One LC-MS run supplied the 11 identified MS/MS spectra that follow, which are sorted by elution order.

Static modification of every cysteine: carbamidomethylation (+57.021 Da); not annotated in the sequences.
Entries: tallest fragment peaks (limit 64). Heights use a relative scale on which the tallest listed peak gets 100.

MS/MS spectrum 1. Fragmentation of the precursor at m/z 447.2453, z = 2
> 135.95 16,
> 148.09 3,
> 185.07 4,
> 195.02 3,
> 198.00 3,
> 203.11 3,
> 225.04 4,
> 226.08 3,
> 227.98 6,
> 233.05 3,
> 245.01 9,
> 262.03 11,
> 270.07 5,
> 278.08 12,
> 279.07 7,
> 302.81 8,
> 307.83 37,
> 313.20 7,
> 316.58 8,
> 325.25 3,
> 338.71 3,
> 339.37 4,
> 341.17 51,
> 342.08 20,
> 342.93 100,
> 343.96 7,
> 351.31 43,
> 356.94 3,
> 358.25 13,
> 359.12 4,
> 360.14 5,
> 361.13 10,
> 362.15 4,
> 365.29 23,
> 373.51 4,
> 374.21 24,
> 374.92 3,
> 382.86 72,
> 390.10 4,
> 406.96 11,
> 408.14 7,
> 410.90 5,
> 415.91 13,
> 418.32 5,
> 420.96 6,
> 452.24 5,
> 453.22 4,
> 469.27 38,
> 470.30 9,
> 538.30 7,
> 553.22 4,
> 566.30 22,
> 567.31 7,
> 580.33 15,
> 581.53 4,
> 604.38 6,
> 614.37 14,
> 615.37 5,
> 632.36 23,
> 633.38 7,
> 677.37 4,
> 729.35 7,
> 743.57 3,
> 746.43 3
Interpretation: RLAKYNE
Confidence in the match: 99%
Theoretical neutral mass: 892.4767 Da; Precursor error: -0.7 ppm; Bonds covered: 5 of 6; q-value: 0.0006
Assigned peaks:
- 341.17: b3
- 469.27: b4
- 632.36: b5
- 135.95: imm. Y
- 614.37: b5-H2O
- 262.03: y2
- 470.30: b4 M+1
- 245.01: y2-NH3
- 633.38: b5 M+1
- 313.20: a3
- 729.35: b6-NH3
- 452.24: b4-NH3
- 270.07: b2
- 553.22: y4
- 746.43: b6
- 148.09: y1

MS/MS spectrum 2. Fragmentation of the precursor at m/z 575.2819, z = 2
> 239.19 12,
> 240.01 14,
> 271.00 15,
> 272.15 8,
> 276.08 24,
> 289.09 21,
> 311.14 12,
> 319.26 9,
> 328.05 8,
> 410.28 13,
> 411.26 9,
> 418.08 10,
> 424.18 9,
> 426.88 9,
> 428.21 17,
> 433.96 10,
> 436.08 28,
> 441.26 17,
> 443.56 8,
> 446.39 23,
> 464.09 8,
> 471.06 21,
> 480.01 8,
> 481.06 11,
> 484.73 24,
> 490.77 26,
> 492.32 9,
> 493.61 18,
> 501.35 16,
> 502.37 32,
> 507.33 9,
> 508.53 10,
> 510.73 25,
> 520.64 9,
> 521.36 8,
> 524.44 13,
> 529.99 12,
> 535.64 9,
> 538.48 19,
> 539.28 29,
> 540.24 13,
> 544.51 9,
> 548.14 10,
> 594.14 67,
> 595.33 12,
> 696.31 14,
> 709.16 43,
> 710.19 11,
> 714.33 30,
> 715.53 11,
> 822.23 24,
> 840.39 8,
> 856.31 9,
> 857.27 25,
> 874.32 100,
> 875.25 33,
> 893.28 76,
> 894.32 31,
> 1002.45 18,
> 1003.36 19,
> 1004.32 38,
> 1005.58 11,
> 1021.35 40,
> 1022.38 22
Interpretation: KQALDSACKE
Confidence in the match: 99%
Theoretical neutral mass: 1148.5496 Da; Precursor error: -0.3 ppm; Bonds covered: 8 of 9; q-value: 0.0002
Assigned peaks:
- 874.32: b8
- 893.28: y8
- 594.14: y5
- 709.16: y6
- 1021.35: y9
- 1004.32: y9-NH3
- 875.25: b8 M+1
- 894.32: y8 M+1
- 714.33: b7
- 436.08: y3
- 857.27: b8-NH3
- 822.23: y7
- 276.08: y2
- 1022.38: y9 M+1
- 1003.36: y9-H2O
- 1002.45: b9
- 441.26: b4
- 696.31: b7-H2O
- 240.01: b2-NH3
- 595.33: y5 M+1
- 311.14: b3-NH3
- 715.53: b7 M+1
- 710.19: y6 M+1
- 418.08: y3-H2O
- 856.31: b8-H2O
- 424.18: b4-NH3
- 328.05: b3

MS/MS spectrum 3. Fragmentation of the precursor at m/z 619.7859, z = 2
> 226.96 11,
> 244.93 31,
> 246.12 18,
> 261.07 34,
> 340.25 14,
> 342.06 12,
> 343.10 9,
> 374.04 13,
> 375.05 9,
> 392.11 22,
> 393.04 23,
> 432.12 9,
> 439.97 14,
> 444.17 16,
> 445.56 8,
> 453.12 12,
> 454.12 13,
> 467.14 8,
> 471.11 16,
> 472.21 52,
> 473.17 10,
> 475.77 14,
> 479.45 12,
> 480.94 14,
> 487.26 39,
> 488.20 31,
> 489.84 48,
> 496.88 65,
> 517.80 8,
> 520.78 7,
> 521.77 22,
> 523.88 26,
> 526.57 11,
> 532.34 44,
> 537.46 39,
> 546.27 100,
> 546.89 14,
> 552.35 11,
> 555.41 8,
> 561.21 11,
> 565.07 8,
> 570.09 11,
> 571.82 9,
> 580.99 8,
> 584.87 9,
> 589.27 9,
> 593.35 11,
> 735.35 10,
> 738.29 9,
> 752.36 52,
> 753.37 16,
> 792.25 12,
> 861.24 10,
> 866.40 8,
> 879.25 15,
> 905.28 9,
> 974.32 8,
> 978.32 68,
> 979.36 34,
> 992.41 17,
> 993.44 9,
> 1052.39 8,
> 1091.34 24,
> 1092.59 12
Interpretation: VSADQHNPELE
Confidence in the match: 99%
Theoretical neutral mass: 1237.5575 Da; Precursor error: -0.2 ppm; Bonds covered: 6 of 10; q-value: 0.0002
Assigned peaks:
- 546.27: b10²⁺
- 978.32: b9
- 752.36: b7
- 489.84: b9²⁺
- 487.26: y4
- 979.36: b9 M+1
- 261.07: y2
- 1091.34: b10
- 753.37: b7 M+1
- 738.29: y6
- 866.40: y7
- 1052.39: y9
- 517.80: y9-H2O²⁺

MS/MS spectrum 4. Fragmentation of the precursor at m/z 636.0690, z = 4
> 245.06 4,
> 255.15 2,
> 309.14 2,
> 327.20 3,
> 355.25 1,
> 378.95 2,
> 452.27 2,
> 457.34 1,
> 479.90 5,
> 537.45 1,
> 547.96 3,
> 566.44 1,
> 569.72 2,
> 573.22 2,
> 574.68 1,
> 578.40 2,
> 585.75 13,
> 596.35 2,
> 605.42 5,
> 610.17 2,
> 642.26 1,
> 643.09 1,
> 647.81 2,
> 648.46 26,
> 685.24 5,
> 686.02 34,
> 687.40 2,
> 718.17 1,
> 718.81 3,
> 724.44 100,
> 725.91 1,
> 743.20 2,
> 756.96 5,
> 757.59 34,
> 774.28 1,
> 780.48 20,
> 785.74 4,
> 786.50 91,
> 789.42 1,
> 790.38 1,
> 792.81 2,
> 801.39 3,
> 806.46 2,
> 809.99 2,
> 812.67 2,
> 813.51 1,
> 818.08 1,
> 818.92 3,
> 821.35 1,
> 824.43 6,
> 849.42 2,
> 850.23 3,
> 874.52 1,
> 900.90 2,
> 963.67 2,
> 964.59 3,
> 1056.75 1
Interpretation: ANSVDISTLRDPQADSDRVQKPE
Confidence in the match: 99%
Theoretical neutral mass: 2540.2467 Da; Precursor error: +0.1 ppm; Bonds covered: 7 of 22; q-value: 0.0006
Assigned peaks:
- 724.44: y19³⁺
- 786.50: y21³⁺
- 648.46: y17³⁺ or b18³⁺
- 780.48: y21-H2O³⁺ or y21-NH3³⁺
- 585.75: y15³⁺
- 685.24: y12²⁺
- 479.90: y8²⁺
- 743.20: y13²⁺
- 378.95: y6²⁺

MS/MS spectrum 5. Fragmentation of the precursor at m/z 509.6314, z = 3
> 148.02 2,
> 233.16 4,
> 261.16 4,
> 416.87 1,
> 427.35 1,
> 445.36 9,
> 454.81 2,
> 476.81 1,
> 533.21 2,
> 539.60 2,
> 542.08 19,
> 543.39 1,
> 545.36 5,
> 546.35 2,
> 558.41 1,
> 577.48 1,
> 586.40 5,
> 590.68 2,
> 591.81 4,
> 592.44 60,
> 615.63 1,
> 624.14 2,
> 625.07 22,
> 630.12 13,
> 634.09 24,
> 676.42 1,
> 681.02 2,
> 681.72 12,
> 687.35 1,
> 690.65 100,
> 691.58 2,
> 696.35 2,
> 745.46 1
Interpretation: KKVSAVQDILPSLE
Confidence in the match: 90%
Theoretical neutral mass: 1525.8716 Da; Precursor error: +0.5 ppm; Bonds covered: 3 of 13; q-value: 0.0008
Assigned peaks:
- 690.65: b13²⁺
- 634.09: b12²⁺
- 625.07: b12-H2O²⁺
- 542.08: b10²⁺
- 681.72: b13-H2O²⁺
- 445.36: y4
- 261.16: y2

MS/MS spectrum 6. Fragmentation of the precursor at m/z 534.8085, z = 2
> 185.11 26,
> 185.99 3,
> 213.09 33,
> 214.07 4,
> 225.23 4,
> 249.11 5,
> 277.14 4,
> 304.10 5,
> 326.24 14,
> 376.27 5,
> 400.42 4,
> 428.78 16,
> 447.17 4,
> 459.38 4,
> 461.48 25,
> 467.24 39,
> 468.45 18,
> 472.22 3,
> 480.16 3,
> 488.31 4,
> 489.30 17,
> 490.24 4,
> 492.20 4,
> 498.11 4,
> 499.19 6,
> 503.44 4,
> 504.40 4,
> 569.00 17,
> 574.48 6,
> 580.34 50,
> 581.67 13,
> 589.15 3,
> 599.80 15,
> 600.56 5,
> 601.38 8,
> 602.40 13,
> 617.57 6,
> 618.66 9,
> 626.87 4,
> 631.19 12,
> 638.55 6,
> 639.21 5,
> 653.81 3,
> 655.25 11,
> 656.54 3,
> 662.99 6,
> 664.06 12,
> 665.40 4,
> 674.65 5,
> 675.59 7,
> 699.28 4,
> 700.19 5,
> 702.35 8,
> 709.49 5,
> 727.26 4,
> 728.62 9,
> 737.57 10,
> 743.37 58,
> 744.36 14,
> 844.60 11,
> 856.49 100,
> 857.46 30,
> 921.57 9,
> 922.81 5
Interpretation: VILYLYRE
Confidence in the match: 99%
Theoretical neutral mass: 1067.6015 Da; Precursor error: +0.9 ppm; Bonds covered: 6 of 7; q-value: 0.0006
Assigned peaks:
- 856.49: y6
- 743.37: y5
- 580.34: y4
- 467.24: y3
- 213.09: b2
- 857.46: y6 M+1
- 185.11: a2
- 461.48: b7²⁺
- 489.30: b4
- 428.78: y6²⁺
- 326.24: b3
- 744.36: y5 M+1
- 602.40: b5
- 921.57: b7
- 304.10: y2
- 490.24: b4 M+1

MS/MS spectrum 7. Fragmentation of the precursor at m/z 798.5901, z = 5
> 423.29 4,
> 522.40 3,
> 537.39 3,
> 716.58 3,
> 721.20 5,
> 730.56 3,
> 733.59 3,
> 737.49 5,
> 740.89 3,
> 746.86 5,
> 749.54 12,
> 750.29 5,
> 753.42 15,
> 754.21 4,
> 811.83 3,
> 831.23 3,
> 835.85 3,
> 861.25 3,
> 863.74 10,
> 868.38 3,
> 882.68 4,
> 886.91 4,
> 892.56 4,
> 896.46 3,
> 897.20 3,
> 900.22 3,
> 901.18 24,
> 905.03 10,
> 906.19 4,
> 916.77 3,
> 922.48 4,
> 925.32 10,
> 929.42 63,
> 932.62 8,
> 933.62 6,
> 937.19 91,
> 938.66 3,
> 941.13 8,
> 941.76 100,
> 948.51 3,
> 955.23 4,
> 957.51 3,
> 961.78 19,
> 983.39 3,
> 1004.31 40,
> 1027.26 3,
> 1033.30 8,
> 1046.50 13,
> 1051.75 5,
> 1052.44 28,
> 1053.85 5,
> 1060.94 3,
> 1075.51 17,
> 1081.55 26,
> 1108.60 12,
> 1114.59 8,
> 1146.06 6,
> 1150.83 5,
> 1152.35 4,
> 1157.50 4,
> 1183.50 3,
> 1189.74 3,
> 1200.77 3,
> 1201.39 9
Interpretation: NLPVILVSGSPNTNDLSSGHLLHHTLGTHDFEYQM[Oxidation]E
Confidence in the match: 90%
Theoretical neutral mass: 3987.9061 Da; Precursor error: +2.0 ppm; Bonds covered: 5 of 35; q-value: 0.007
Assigned peaks:
- 937.19: y15²⁺
- 749.54: b7
- 905.03: b18²⁺
- 423.29: y3
- 537.39: b5

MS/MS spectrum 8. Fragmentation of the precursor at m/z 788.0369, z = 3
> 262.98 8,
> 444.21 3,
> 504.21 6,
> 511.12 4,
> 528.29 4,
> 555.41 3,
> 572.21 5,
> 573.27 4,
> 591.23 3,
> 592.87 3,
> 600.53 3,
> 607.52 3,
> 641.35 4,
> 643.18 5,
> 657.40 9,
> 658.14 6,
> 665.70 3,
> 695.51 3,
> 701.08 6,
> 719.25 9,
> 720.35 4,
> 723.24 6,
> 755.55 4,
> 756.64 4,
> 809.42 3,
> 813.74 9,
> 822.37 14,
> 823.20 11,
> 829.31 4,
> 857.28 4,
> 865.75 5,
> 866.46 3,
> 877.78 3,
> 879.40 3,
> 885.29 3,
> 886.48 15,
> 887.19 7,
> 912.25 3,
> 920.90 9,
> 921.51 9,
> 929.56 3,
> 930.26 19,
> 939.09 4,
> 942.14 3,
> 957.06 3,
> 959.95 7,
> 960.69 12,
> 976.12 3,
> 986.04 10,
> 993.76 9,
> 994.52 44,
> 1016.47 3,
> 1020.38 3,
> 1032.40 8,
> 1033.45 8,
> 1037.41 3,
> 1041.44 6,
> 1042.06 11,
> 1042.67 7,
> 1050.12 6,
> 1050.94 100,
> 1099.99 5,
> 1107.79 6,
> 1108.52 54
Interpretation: TSAALFTDGRYFNQASQQLDE
Confidence in the match: 99%
Theoretical neutral mass: 2361.0873 Da; Precursor error: +0.7 ppm; Bonds covered: 10 of 20; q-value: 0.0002
Assigned peaks:
- 1050.94: b19²⁺
- 1108.52: b20²⁺
- 930.26: b17²⁺
- 886.48: y15²⁺
- 822.37: b15²⁺
- 920.90: b17-H2O²⁺
- 813.74: b15-H2O²⁺ or b15-NH3²⁺
- 719.25: y6
- 993.76: b18²⁺
- 262.98: y2
- 1032.40: y9
- 959.95: y16²⁺
- 504.21: y4
- 720.35: y6 M+1
- 1020.38: b10
- 591.23: b6
- 1016.47: y17²⁺
- 444.21: b5

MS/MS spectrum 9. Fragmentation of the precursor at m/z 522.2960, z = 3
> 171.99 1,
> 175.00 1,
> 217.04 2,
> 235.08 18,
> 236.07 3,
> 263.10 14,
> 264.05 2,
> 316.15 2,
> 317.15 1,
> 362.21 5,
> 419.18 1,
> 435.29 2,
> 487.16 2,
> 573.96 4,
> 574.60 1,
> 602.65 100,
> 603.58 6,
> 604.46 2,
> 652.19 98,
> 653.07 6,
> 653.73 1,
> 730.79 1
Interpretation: DFVGIFNVLKKGVE
Confidence in the match: 90%
Theoretical neutral mass: 1563.8661 Da; Precursor error: +0.1 ppm; Bonds covered: 3 of 13; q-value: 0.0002
Assigned peaks:
- 602.65: y11²⁺
- 652.19: y12²⁺
- 235.08: a2
- 263.10: b2
- 362.21: b3
- 573.96: y10²⁺

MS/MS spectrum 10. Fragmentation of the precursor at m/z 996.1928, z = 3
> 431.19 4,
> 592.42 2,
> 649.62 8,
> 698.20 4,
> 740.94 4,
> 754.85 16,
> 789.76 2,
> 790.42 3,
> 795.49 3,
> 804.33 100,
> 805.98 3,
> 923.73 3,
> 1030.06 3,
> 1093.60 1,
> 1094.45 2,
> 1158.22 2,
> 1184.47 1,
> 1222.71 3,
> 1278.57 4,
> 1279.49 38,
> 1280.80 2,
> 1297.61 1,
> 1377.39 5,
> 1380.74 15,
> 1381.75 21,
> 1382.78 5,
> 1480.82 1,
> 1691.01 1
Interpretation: HLDDNRVLGYNPLVPAALVQQEIPVSE
Confidence in the match: 90%
Theoretical neutral mass: 2985.5560 Da; Precursor error: +0.2 ppm; Bonds covered: 7 of 26; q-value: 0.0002
Assigned peaks:
- 804.33: b14²⁺
- 1279.49: b11-H2O
- 754.85: b13²⁺
- 1380.74: y13
- 649.62: b11²⁺
- 1278.57: b23²⁺
- 431.19: y4
- 698.20: b12²⁺
- 1030.06: b19²⁺
- 923.73: b17²⁺
- 1297.61: b11

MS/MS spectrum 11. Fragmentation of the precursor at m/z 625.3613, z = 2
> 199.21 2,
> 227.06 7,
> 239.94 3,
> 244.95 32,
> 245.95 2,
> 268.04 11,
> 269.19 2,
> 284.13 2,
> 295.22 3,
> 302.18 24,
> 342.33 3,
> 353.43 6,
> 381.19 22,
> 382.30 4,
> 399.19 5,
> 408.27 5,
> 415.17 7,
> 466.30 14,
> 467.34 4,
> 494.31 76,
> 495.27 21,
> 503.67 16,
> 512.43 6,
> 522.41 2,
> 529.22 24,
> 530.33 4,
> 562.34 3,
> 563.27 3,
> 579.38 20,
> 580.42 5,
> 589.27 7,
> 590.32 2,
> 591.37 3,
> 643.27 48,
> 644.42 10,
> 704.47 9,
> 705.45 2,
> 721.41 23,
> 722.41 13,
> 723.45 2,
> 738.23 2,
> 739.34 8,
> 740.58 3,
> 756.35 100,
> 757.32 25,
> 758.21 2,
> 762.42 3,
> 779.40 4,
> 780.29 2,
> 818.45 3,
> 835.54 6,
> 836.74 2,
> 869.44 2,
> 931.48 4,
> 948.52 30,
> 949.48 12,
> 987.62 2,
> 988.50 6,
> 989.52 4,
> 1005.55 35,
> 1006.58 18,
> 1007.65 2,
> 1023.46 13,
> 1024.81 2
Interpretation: ILPGILNNLGPE
Confidence in the match: 99%
Theoretical neutral mass: 1248.7078 Da; Precursor error: +0.2 ppm; Bonds covered: 8 of 11; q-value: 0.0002
Assigned peaks:
- 756.35: y7
- 494.31: b5
- 643.27: y6
- 1005.55: b10
- 244.95: y2
- 948.52: b9
- 757.32: y7 M+1
- 302.18: y3
- 529.22: y5
- 721.41: b7
- 381.19: b4
- 495.27: b5 M+1
- 579.38: a6
- 1006.58: b10 M+1
- 466.30: a5
- 1023.46: y10
- 722.41: b7 M+1
- 949.48: b9 M+1
- 644.42: y6 M+1
- 704.47: b7-NH3
- 739.34: y7-NH3
- 589.27: b6-H2O
- 415.17: y4
- 988.50: b10-NH3
- 835.54: b8
- 382.30: b4 M+1
- 989.52: b10-NH3 M+1
- 931.48: b9-NH3
- 530.33: y5 M+1
- 818.45: b8-NH3
- 869.44: y8
- 705.45: b7-NH3 M+1
- 284.13: y3-H2O
- 590.32: b6-H2O M+1
- 199.21: a2
- 738.23: y7-H2O
- 836.74: b8 M+1
- 987.62: b10-H2O

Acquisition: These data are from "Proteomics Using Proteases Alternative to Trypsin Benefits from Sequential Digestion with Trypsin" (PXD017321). Organism: Schizosaccharomyces pombe OY26. Conditions of this sample: strain: oy26; material: whole cell lysate; extract: in-gel digest with GluC. The digest was prepared with Glu-C. Acquired on LTQ Orbitrap Elite with CID. Low-resolution MS/MS; allow 0.5 m/z on fragment masses.